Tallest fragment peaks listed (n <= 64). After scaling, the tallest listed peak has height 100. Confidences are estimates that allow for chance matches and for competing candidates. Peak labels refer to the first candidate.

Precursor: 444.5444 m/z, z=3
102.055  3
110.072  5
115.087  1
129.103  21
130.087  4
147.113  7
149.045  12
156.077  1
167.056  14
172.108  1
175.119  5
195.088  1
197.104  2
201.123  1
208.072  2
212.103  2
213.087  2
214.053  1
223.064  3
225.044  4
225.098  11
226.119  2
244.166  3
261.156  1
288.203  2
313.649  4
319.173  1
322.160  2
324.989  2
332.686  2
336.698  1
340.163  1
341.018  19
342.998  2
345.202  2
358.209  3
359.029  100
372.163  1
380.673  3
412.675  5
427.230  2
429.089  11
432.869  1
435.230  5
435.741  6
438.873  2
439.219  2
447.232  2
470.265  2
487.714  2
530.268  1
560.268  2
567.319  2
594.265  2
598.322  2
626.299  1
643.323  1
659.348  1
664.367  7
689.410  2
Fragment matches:
- y1, 147.11
- y2, 261.16
- y3, 358.21
- y5, 560.27
- b5, 643.32
- b5^2, 322.16
- b8^2, 487.71
- y1-H2O, 129.10
- y1-NH3, 130.09
- y4-H2O, 427.23
- b5-NH3^2, 313.65
- p-NH3^3, 438.87
- immonium E, 102.06
Suggested sequence: KRNEDEDSPNK, 90%
Explained intensity: 17%
Backbone bonds with an ion: 5 of 10
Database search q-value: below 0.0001
From protein: Large ribosomal subunit protein eL31 (RPL31, P62899)
Residues: 91-101

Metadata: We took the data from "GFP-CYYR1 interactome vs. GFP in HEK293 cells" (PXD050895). The sample under study is from Homo sapiens. Sample details: strain: HEK293; material: cell lysate; extract: GFP-Trap affinity pull-down. Protease: trypsin. Setup: Q Exactive HF-X, HCD.